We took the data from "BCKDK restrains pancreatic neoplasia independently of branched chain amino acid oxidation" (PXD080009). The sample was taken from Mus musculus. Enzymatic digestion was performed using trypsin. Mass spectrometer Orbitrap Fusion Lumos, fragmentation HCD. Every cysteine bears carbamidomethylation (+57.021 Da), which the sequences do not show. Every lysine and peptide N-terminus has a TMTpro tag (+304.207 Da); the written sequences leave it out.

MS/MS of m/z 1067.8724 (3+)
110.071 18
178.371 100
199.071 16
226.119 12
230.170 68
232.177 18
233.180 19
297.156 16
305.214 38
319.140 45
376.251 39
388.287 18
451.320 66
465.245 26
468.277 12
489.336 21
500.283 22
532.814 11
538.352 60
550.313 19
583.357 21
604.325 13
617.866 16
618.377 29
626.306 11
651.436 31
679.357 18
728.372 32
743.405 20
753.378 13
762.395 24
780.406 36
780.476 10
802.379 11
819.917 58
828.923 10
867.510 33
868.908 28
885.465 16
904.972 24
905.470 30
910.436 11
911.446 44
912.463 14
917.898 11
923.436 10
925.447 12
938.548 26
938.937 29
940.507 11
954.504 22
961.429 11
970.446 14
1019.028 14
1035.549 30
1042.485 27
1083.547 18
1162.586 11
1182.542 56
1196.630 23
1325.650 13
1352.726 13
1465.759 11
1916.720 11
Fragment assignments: 451.320 = y1 +K, 538.352 = y2 +S, 651.436 = y3 +L, 780.476 = y4 +E, 867.510 = y5 +S, 938.548 = y6 +A, 1196.630 = y8 +EE, 1352.726 = y10 +GV, 376.251 = b1 +A, 489.336 = b2 +I, 618.377 = b3 +E, 583.357 = b5++ +KD, 868.908 = b9++, 925.447 = b10++ +I, 617.866 = b6-H3PO4++, 819.917 = b9-H3PO4++, 904.972 = b11-H3PO4++, 954.504 = b12-H3PO4++, 1019.028 = b13-H3PO4++, 1083.547 = b14-H3PO4++, 1162.586 = b16-H3PO4++, 305.214 = intact tag, 905.470 = b11-H3PO4++ iso1
Candidates:
* AIEKDS(ph)CEDIGVEEASELSK, probability 99%
Modified residues: phosphorylation on S6
Formula: C114[13C]21H225N26[15N]6O51PS
Theoretical neutral mass: 3200.5981 Da
Precursor mass error: -0.9 ppm
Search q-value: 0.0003
From protein: Adenylate cyclase type 9 (Adcy9, P51830)
Protein positions: 1327-1346
Taxon: Mus musculus
Neutral mass: 3200.595 Da
Order taken from the database: K4-D5, S6-D9, G11-V12